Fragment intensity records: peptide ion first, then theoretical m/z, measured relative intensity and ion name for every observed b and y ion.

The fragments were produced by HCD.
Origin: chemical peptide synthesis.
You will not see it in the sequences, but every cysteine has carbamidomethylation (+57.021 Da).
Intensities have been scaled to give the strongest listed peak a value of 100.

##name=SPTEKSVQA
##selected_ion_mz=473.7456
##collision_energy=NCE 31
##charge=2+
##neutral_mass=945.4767
185.092; 86% = b2 | 218.114; 30% = y2 | 286.140; 15% = b3 | 415.182; 26% = b4 | 430.230; 80% = y8²⁺ | 532.309; 28% = y5
543.277; 15% = b5 | 630.309; 18% = b6 | 661.352; 26% = y6 | 729.378; 26% = b7 | 762.399; 100% = y7

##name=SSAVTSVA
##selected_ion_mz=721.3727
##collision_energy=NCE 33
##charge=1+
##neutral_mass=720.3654
175.071; 9% = b2 | 189.123; 36% = y2 | 246.108; 100% = b3 | 276.155; 6% = y3 | 345.177; 70% = b4 | 377.203; 13% = y4
446.225; 36% = b5 | 533.257; 20% = b6 | 632.325; 4% = b7

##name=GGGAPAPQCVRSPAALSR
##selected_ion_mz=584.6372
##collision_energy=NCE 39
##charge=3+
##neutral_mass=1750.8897
115.050; 5% = b2 | 172.072; 35% = b3 | 175.119; 10% = y1 | 243.109; 7% = b4 | 262.151; 2% = y2 | 340.162; 1% = b5
375.235; 1% = y3 | 446.272; 1% = y4 | 478.785; 2% = y9²⁺ | 558.801; 8% = y10²⁺ | 614.362; 6% = y6 | 622.830; 11% = y11²⁺
671.356; 72% = y12²⁺ | 701.394; 6% = y7 | 706.875; 21% = y13²⁺ | 755.401; 100% = y14²⁺ | 819.431; 2% = y16²⁺